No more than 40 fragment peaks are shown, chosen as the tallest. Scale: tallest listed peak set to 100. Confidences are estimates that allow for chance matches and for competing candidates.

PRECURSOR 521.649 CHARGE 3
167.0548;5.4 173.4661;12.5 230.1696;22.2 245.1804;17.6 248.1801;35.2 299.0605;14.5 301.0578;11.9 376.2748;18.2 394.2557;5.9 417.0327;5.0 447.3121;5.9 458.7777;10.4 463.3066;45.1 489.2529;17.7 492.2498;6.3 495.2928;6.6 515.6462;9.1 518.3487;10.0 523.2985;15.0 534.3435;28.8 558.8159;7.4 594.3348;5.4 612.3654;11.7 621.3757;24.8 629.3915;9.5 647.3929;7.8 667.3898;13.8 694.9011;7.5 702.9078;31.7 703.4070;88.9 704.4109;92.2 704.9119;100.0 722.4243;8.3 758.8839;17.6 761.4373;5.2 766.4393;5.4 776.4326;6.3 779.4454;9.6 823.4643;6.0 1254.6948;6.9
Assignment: (+229.16)-AK(+229.16)EEEAAK(+229.16)
Chance of being right: 0.90
Other candidates: nothing close
Chemical formula: C60[13C]12H122N13[15N]3O21
Theoretical neutral mass: 1561.9284 Da
Share of listed intensity explained: 16%
Bond coverage: 5 of 7
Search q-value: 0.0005
Protein's organism: Chaetomium thermophilum
Residues the ladder does not order: A1-E3
Fragment matches:
ion	m/z
whole tag	230.1696
y1	376.2748
b5^2	523.2985
b4^2	458.7777
y3	518.3487
prec-H2O^3	515.6462
y4	647.3929
b6^2	558.8159
y5	776.4326
b3^2	394.2557
y2	447.3121
b7^2	594.3348

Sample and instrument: organism=Thermochaetoides thermophila. The sample: strain: CGMCC 3.17990; material: mycelium; medium: CCM medium; time: 3 days growth; temperature: 30, 50 and 55 °C mixed in one TMT set; fraction: 7. Proteins were cut into peptides with trypsin. MS/MS on Q Exactive Plus, fragmentation by HCD.